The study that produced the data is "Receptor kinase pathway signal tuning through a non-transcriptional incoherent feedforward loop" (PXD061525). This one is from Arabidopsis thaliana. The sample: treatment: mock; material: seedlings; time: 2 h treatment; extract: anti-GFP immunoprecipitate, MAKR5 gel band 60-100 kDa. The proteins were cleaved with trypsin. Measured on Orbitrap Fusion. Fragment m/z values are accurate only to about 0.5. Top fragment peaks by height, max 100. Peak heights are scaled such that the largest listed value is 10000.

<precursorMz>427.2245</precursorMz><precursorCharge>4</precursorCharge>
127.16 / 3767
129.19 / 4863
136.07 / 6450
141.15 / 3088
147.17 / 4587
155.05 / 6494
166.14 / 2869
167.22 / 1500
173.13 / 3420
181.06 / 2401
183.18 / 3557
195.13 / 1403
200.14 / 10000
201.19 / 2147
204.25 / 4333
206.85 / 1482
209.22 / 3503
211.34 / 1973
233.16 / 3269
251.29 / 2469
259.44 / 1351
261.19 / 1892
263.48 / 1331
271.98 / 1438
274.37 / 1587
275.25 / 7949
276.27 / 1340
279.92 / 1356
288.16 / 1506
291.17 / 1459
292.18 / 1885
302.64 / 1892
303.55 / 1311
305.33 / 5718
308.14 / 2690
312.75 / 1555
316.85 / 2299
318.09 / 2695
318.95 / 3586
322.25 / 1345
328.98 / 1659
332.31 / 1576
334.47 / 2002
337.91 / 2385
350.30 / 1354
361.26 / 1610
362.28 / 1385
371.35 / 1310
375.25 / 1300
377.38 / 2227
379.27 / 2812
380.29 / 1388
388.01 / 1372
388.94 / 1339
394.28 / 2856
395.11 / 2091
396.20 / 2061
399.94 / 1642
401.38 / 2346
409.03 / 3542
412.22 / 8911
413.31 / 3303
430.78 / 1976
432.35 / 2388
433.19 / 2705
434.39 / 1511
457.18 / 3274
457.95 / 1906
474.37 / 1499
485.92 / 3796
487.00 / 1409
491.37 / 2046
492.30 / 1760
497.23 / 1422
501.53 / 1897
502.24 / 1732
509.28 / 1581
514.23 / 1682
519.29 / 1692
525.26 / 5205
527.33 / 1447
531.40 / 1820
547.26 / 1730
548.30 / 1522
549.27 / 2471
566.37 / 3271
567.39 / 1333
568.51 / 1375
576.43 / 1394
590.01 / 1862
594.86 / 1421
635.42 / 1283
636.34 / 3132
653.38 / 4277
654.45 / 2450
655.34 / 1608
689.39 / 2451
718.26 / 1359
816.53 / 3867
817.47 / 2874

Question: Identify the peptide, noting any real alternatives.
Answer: NLNGHSIGPYQIHAGK
Conf.: 0.99

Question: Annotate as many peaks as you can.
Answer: {"y4": 412.22, "y3": 275.25, "immonium Y": 136.07, "y8 3+": 305.33, "y5": 525.26, "y1-H2O": 129.19, "y1": 147.17, "y2": 204.25, "y6": 653.38, "y7": 816.53, "y9 2+": 485.92, "y4 M+1": 413.31, "y8 2+": 457.18, "y4-H2O": 394.28, "b10 2+": 527.33, "y6-H2O": 635.42}